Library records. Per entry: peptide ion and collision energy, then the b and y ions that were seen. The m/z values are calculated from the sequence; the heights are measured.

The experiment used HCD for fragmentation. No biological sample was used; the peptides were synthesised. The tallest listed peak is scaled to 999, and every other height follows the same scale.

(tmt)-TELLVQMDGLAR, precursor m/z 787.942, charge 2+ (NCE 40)
175.119 | 270 y1; 246.156 | 40 y2; 331.218 | 110 b1; 359.240 | 20 y3; 416.262 | 999 y4; 460.260 | 340 b2; 531.289 | 50 y5; 573.345 | 350 b3; 662.329 | 50 y6; 686.429 | 430 b4
785.497 | 260 b5; 790.388 | 80 y7; 889.456 | 100 y8; 913.556 | 150 b6; 1002.540 | 100 y9; 1044.596 | 30 b7; 1115.624 | 110 y10; 1159.623 | 130 b8; 1216.645 | 70 b9; 1244.667 | 90 y11
1329.729 | 20 b10; 1400.766 | 40 b11

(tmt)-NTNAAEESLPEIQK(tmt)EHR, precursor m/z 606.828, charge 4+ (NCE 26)
175.119 | 10 y1; 312.178 | 20 y2; 422.577 | 110 y8^3; 460.272 | 10 y9^3; 520.314 | 20 y6^2; 532.297 | 10 y11^3; 559.304 | 70 b3; 584.835 | 20 y7^2; 598.990 | 10 y13^3; 630.341 | 160 b4
633.362 | 999 y8^2; 689.904 | 70 y9^2; 701.378 | 130 b5; 733.420 | 180 y10^2; 797.941 | 120 y11^2; 830.421 | 60 b6; 862.462 | 120 y12^2; 897.981 | 30 y13^2; 1046.495 | 20 b8

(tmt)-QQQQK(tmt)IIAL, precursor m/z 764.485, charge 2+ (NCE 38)
203.139 | 10 y2; 358.229 | 330 b1; 486.287 | 160 b2; 550.335 | 959 b5^2; 606.877 | 999 b6^2; 614.346 | 130 b3; 663.419 | 649 b7^2; 698.937 | 280 b8^2; 742.405 | 130 b4; 786.565 | 70 y5
914.624 | 40 y6; 1042.682 | 40 y7; 1099.662 | 20 b5; 1170.741 | 80 y8; 1212.746 | 10 b6

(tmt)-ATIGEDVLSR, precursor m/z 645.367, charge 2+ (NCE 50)
175.119 | 999 y1; 262.151 | 190 y2; 301.207 | 500 b1; 375.235 | 80 y3; 402.255 | 470 b2; 474.303 | 559 y4; 515.339 | 210 b3; 572.361 | 250 b4; 589.330 | 80 y5; 701.403 | 160 b5
775.394 | 30 y7; 816.430 | 639 b6; 888.479 | 20 y8; 915.498 | 30 b7

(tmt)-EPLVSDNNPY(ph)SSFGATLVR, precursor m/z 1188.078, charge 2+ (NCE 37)
175.119 | 280 y1; 274.187 | 60 y2; 359.213 | 999 b1; 387.271 | 80 y3; 456.266 | 170 b2; 488.319 | 70 y4; 559.356 | 40 y5; 569.350 | 360 b3; 616.378 | 120 y6; 639.300 | 20 y11^2
668.418 | 270 b4; 755.450 | 60 b5; 763.446 | 70 y7; 850.478 | 50 y8; 870.477 | 190 b6; 937.510 | 70 y9; 984.520 | 70 b7; 1008.975 | 20 y18^2; 1098.563 | 190 b8; 1180.540 | 20 y10
1277.593 | 240 y11; 1391.635 | 40 y12; 1505.678 | 120 y13; 1620.705 | 20 y14; 1707.737 | 80 y15; 1806.806 | 20 y16